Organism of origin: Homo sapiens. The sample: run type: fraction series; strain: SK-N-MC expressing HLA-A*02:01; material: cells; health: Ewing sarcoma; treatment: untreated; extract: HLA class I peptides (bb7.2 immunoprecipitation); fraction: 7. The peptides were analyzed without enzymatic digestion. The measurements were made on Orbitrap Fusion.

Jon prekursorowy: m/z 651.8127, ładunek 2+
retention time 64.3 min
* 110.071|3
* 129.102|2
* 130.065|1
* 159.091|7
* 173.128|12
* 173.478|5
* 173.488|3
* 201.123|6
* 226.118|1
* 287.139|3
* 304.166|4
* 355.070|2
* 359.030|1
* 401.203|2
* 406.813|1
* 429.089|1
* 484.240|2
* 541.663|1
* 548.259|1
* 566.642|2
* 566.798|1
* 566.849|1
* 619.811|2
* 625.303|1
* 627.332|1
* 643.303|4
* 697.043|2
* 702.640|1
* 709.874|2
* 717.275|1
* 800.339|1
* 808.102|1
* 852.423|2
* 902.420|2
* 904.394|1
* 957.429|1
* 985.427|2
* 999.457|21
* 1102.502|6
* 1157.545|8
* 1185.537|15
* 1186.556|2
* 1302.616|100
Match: SLAEIHSNM(ox)WV
How sure: 99%
Alternative assignments: n/a
Calculated monoisotopic mass: 1301.6074 Da | Cleavages seen: 5 of 10 | Source protein: E3 ubiquitin-protein ligase UBR3 (UBR3, Q6ZT12) | Protein positions: 676-686 | Organism: Homo sapiens | Order not shown by the fragments: S1-L2, A3-E4, I5-N8
Assigned peaks:
* 110.071|3 [imm(H)]
* 129.102|2 [?]
* 130.065|1 [?]
* 159.091|7 [imm(W)]
* 173.128|12 [a2]
* 173.478|5 [?]
* 173.488|3 [?]
* 201.123|6 [b2]
* 226.118|1 [?]
* 287.139|3 [?]
* 304.166|4 [y2]
* 355.070|2 [?]
* 359.030|1 [?]
* 401.203|2 [b4]
* 406.813|1 [?]
* 429.089|1 [?]
* 484.240|2 [?]
* 541.663|1 [?]
* 548.259|1 [?]
* 566.642|2 [?]
* 566.798|1 [?]
* 566.849|1 [?]
* 619.811|2 [p-64^2]
* 625.303|1 [?]
* 627.332|1 [?]
* 643.303|4 [p-17^2]
* 697.043|2 [?]
* 702.640|1 [?]
* 709.874|2 [?]
* 717.275|1 [?]
* 800.339|1 [?]
* 808.102|1 [?]
* 852.423|2 [b8]
* 902.420|2 [y7]
* 904.394|1 [?]
* 957.429|1 [?]
* 985.427|2 [?]
* 999.457|21 [b9]
* 1102.502|6 [y9]
* 1157.545|8 [a10]
* 1185.537|15 [b10]
* 1186.556|2 [?]
* 1302.616|100 [p]